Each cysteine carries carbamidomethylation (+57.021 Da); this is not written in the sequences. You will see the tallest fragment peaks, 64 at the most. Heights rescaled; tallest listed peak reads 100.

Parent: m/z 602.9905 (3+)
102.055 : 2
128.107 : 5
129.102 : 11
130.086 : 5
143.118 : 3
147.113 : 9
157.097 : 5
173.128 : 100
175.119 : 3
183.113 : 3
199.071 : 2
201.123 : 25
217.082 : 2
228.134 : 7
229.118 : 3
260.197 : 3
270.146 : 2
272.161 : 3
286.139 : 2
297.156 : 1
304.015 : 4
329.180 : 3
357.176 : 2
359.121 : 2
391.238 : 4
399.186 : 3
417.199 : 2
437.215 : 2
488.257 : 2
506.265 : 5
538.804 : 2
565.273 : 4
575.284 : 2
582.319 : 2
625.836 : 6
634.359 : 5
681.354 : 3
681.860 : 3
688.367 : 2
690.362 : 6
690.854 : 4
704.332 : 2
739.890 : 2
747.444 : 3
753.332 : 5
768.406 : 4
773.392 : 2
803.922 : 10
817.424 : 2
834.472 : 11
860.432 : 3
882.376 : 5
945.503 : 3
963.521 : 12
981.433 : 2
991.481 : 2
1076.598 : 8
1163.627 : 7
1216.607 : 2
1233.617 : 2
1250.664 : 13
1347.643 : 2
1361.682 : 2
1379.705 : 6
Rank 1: SIAGVESSLESLKDMIK - near certain, 99%
Modifications: none
Molecular formula: C77H135N19O28S
Mass error: +2.9 ppm
Explained intensity: 82%
Protein's organism: Helicobacter cinaedi
Observed mass: 1805.950 Da
Matched peaks: 102.06 (imm(E)), 129.10 (y1-H2O), 130.09 (y1-NH3), 147.11 (y1), 157.10 (int. GV), 173.13 (a2), 183.11 (b2-H2O), 199.07 (int. ES-H2O), 201.12 (b2), 217.08 (int. ES), 228.13 (int. AGV), 229.12 (int. VE), 260.20 (y2), 272.16 (b3), 286.14 (int. GVE), 329.18 (b4), 357.18 (int. AGVE), 391.24 (y3), 417.20 (int. ESSL), 488.26 (y4-H2O), 506.27 (y4), 538.80 (y9^2), 582.32 (y10^2), 625.84 (y11^2), 634.36 (y5), 681.35 (y12-H2O^2), 681.86 (y12-H2O^2 M+1), 690.36 (y12^2), 739.89 (y13^2), 747.44 (y6), 768.41 (y14^2), 803.92 (y15^2), 834.47 (y7), 945.50 (y8-H2O), 963.52 (y8), 1076.60 (y9), 1163.63 (y10), 1250.66 (y11), 1379.71 (y12)
Further peaks fit a co-eluting peptide: GINDELSVVEGMQFDR (3+), giving 175.12 (y1), 437.22 (y3), 565.27 (y4), 753.33 (y6), 882.38 (y7)

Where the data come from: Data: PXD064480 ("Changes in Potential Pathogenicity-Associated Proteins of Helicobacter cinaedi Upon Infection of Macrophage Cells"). The sample analysed here came from Helicobacter cinaedi CCUG 18818 = ATCC BAA-847. Recorded for this sample: strain: ATCC BAA-847. Digestion: trypsin. Source instrument: Q Exactive HF.